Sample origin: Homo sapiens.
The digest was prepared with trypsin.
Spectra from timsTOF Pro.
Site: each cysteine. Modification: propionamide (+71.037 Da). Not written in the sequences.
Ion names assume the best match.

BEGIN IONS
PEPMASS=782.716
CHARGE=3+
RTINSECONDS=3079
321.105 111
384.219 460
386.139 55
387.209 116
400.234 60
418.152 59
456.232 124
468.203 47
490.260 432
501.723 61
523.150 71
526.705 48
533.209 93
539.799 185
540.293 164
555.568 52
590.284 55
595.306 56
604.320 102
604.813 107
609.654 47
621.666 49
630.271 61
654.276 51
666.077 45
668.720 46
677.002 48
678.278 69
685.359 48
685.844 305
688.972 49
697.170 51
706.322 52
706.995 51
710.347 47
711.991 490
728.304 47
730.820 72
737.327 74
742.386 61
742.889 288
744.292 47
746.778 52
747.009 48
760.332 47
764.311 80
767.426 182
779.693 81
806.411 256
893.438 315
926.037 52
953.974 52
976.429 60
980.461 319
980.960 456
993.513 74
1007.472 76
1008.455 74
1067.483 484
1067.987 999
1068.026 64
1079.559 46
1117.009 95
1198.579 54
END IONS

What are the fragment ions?
400.234 -> y3 +PQR | 767.426 -> y6 +PNR | 384.219 -> y6++ | 490.260 -> y8++ +PD | 539.799 -> y9++ +V | 604.320 -> y10++ +E | 685.844 -> y11++ +Y | 742.386 -> y12++ +L | 806.411 -> y13++ +Q | 893.438 -> y14++ +C | 980.461 -> y15++ +C | 1067.483 -> y16++ +C | 711.991 -> y16+++ | 1117.009 -> y17++ +V | 387.209 -> b3 +LVC | 976.429 -> b7 | 595.306 -> y10-H2O++ | 980.960 -> y15++ isotope | 1067.987 -> y16++ isotope

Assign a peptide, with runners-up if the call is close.
LVCCCQLYEVPDPNRPQR (prob. 99%)